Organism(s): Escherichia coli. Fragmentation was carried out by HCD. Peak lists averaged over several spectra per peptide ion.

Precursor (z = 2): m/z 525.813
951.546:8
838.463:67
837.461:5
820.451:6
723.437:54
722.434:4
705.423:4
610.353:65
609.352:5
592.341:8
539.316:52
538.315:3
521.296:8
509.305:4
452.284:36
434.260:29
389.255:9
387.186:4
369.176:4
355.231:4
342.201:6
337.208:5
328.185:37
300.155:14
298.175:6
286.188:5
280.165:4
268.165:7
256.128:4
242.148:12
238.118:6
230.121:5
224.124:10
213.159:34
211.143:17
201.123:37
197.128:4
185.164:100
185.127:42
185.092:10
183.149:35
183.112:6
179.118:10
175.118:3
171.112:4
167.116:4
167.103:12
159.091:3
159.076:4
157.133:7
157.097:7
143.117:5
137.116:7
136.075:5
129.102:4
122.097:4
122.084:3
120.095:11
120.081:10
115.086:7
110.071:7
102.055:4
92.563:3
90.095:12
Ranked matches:
#1 VLDLASPIGR(+10.01) - 99%
Modified residues: a heavy SILAC label on R10
Calculated mass: 1049.6109 Da
Bond coverage: 9 of 9
Organism: Escherichia coli
Residues the ladder does not order: none
Identified fragments: 143.117 is int IG-CO, 157.097 is int SP-CO, 159.076 is int AS, 167.116 is y1-H2O, 171.112 is int IG, 183.149 is int PI-CO, 185.092 is int SP, 185.127 is y1, 185.164 is a2, 211.143 is int PI, 213.159 is b2, 238.118 is int ASP-H2O, 242.148 is y2, 256.128 is int ASP, 268.165 is int PIG, 280.165 is int SPI-H2O, 298.175 is int SPI, 300.155 is int DLA, 328.185 is b3, 342.201 is int LDL, 355.231 is y3, 387.186 is int DLAS, 452.284 is y4, 539.316 is y5, 592.341 is y6-H2O, 610.353 is y6, 705.423 is y7-H2O, 723.437 is y7, 820.451 is y8-H2O, 838.463 is y8, 951.546 is y9